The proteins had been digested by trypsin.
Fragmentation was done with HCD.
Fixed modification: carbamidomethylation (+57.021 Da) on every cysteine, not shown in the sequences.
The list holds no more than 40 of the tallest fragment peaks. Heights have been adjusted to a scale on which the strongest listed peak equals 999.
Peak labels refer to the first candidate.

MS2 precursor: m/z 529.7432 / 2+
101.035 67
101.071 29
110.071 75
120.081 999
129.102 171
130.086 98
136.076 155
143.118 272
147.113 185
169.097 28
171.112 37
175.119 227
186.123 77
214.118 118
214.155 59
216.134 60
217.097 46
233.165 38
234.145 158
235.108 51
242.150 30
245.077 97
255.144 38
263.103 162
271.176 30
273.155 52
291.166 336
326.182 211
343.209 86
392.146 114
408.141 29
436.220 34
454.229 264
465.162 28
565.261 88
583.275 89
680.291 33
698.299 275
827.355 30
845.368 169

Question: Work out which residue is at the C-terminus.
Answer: It is lysine (K).

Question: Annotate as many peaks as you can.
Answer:
147.113	y_1
234.145	y_2
291.166	y_3
454.229	y_4
583.275	y_5
698.299	y_6
845.368	y_7
101.035	b_1
214.118	b_2
129.102	y_1-H2O
130.086	y_1-NH3
216.134	y_2-H2O
273.155	y_3-H2O
436.220	y_4-H2O
565.261	y_5-H2O
680.291	y_6-H2O
827.355	y_7-H2O
186.123	a_2
235.108	internal-FD-CO
245.077	internal-DE
263.103	internal-FD
392.146	internal-FDE
408.141	internal-DEY
465.162	internal-DEYG
120.081	F immonium
136.076	Y immonium

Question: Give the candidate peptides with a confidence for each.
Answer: [Carbamyl]-GLFDEYGSK (confident, 99%)